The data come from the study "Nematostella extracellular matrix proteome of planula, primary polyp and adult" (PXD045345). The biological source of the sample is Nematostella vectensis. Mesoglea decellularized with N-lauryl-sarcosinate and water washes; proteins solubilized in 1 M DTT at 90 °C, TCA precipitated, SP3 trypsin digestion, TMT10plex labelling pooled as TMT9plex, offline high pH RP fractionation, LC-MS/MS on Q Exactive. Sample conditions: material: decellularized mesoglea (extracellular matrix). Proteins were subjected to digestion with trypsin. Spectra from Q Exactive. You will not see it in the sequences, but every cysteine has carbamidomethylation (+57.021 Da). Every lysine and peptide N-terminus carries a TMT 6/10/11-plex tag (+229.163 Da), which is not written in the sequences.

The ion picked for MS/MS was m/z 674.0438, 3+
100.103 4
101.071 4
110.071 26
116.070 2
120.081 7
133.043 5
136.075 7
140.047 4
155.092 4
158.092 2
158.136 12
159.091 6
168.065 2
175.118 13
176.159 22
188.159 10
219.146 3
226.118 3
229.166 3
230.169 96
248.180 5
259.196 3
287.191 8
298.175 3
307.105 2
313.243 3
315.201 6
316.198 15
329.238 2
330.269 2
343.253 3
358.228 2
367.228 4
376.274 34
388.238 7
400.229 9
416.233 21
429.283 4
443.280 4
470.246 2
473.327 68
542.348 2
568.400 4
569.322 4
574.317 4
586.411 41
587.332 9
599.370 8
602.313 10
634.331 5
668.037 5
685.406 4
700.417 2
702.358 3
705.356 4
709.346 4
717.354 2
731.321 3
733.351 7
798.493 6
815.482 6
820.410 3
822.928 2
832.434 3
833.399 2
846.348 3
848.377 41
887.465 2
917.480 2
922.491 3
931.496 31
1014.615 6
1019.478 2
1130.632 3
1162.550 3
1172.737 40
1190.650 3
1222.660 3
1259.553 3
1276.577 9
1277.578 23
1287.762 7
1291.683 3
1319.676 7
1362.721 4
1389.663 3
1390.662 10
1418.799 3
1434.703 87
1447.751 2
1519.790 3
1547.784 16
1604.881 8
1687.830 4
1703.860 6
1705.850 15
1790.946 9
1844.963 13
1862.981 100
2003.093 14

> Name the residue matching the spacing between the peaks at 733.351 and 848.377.
Observed 115.026, residue mass 115.027, matched to aspartate (D).

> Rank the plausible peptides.
#1 GEWMDKNDLPK (confidence 99%)

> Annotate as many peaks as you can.
159.091: Imm-W
230.169: cleaved tag
259.196: a1
287.191: b1
376.274: y1
388.238: a2
416.233: b2
473.327: y2
568.400: y3-H2O
574.317: a3
586.411: y3
587.332: internal DKN
602.313: b3
668.037: p-H2O 3+
700.417: internal KNDL
702.358: internal DKND
705.356: a4
709.346: b8-NH3 2+
733.351: b4
815.482: y5
822.928: b10 2+
848.377: b5
1172.737: y6
1287.762: y7
1291.683: a7
1319.676: b7
1418.799: y8
1434.703: b8
1519.790: a9
1547.784: b9
1604.881: y9